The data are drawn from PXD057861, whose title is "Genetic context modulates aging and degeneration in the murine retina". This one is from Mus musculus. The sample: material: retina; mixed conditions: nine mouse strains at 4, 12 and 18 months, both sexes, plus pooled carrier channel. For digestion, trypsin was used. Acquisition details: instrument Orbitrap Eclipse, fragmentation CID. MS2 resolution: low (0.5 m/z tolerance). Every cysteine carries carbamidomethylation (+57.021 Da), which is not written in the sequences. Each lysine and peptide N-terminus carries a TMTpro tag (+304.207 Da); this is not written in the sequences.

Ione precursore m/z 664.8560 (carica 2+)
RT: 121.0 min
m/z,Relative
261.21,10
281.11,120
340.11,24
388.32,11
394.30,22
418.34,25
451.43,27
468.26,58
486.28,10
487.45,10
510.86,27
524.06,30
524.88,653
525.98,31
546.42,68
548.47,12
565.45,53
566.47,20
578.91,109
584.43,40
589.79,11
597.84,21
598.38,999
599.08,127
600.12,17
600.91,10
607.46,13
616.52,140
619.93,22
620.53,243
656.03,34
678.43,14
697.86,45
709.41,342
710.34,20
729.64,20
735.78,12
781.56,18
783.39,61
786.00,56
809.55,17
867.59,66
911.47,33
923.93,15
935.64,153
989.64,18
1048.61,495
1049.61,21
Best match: LQYPELFD, 99%
Modifications: only the fixed ones
Calculated mass: 1327.6985 Da
Mass error: -0.8 ppm
Bonds covered: 5 of 7
Species: Mus musculus
Measured neutral mass: 1327.697 Da
Assignments:
1048.61: b6+
709.41: b3+
620.53: y5+
935.64: b5+
281.11: y2+
546.42: b2+
783.39: y6+
656.03: parent-H2O++
911.47: y7+
418.34: b1+
394.30: y3+
1049.61: b6+ isotope
710.34: b3+ isotope